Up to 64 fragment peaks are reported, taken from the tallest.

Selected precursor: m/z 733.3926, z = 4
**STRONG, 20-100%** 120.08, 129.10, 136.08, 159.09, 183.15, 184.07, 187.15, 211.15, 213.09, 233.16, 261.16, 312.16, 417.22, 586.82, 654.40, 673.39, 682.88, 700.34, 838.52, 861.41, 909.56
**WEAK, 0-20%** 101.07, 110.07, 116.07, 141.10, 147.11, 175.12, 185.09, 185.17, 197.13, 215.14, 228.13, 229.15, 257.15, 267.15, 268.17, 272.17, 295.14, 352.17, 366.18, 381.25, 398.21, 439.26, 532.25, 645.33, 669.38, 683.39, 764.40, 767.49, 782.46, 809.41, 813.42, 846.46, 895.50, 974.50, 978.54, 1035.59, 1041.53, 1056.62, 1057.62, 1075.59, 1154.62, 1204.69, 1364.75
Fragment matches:
147.11 y1 +K
261.16 y2 +N
398.21 y3 +H
700.34 y6 +SSQ
813.42 y7 +I
1041.53 y9 +DL
1154.62 y10 +L
1364.75 y12 +PI
682.88 y12 2+
228.13 b3 +GGL
129.10 y1-H2O
101.07 Q immonium
110.07 H immonium
136.08 Y immonium
159.09 W immonium
First choice: GGLTTYHGPGQVVLWPILDLISSQHNK - strong, 90%
Mods: none | Chemical formula: C134H208N36O38 | Monoisotopic mass: 2929.5450 Da | Precursor error: -1.3 ppm | Protein match: Lipoyltransferase (NCU00596, Q7SI55) | Residues: 123-149 | Taxon: Neurospora crassa | Order not fixed by the main ion series: G1-L3, T4-W15, P16-I17, D19-L20, S22-Q24

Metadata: Sample source (organism): Neurospora crassa. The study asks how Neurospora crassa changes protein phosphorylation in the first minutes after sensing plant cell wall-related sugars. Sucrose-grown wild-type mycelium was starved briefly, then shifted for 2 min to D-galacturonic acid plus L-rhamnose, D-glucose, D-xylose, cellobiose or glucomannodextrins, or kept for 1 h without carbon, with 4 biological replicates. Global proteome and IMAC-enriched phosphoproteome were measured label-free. Recorded for this sample: strain: FGSC 2489; genotype: wild type; medium: Vogel's salts, pre-grown on 2% sucrose; treatment: cellobiose; dose: 0.5%; time: 2 minute. Enzymatic digestion was performed using trypsin. The experiment used Q Exactive as its mass spectrometer.